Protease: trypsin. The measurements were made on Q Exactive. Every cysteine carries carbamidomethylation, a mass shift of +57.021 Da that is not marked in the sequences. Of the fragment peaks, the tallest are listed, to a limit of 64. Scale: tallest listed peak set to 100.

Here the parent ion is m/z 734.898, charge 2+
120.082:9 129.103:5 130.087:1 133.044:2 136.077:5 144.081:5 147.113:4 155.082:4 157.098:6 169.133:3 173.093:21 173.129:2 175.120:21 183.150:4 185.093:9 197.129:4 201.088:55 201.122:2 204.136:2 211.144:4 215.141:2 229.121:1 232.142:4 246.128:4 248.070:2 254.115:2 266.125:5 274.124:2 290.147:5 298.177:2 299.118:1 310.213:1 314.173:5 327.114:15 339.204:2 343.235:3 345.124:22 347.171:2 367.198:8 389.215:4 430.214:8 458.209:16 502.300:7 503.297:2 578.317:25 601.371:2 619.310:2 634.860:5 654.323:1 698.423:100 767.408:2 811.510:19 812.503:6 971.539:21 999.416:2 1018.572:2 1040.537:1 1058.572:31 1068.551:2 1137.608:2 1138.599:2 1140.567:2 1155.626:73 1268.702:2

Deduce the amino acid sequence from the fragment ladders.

Precursor m/z 734.898 at 2+ works out to 1467.781 Da neutral mass.

y series | from C-terminus | start H2O + H+ (19.018):
y1 175.120: +156.102 = R
y2 290.147: +115.027 = D
y3 389.215: +99.068 = V
y4 502.300: +113.085 = L/I
y5 601.371: +99.071 = V
y6 698.423: +97.052 = P
y7 811.510: +113.087 = L/I
y8 971.539: +160.029 = C(+57.02)
y9 1058.572: +87.033 = S
y10 1155.626: +97.054 = P
y11 1268.702: +113.076 = L/I
How far from the last y ion to MH+? 200.09 = possibly A + E

In the b series, reading runs from the N-terminus and begins at a proton (1.007):
b2 201.088: +200.081 = possibly A + E
b3 314.173: +113.085 = L/I

Partial sequence: [200.081 Da]LPSCLPVLVDR. L stands for leucine or isoleucine, which have the same mass.

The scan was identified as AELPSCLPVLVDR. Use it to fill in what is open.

200.081 = AE (calculated 200.080)
The whole peptide comes to 1467.776 Da, against 1467.781 measured.

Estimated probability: 99%
Ion assignments: {"imm(C(cam))": 133.044, "internal-PS-CO": 157.098, "internal-PV-CO": 169.133, "a(2)": 173.093, "y(1)": 175.120, "internal-LP-CO": 183.150, "internal-PS": 185.093, "internal-PV": 197.129, "b(2)": 201.088, "internal-LP": 211.144, "internal-CL-CO": 246.128, "internal-SC": 248.070, "internal-CL": 274.124, "y(2)": 290.147, "internal-LPS": 298.177, "internal-LPV": 310.213, "b(3)": 314.173, "internal-PSC-H2O": 327.114, "internal-PSC": 345.124, "y(3)": 389.215, "internal-LPSC": 458.209, "y(4)": 502.300, "y(10) 2+": 578.317, "y(5)": 601.371, "y(11) 2+": 634.860, "y(6)": 698.423, "y(7)": 811.510, "y(8)": 971.539, "y(9)": 1058.572, "y(10)-H2O": 1137.608, "y(10)-NH3": 1138.599, "y(10)": 1155.626, "y(11)": 1268.702}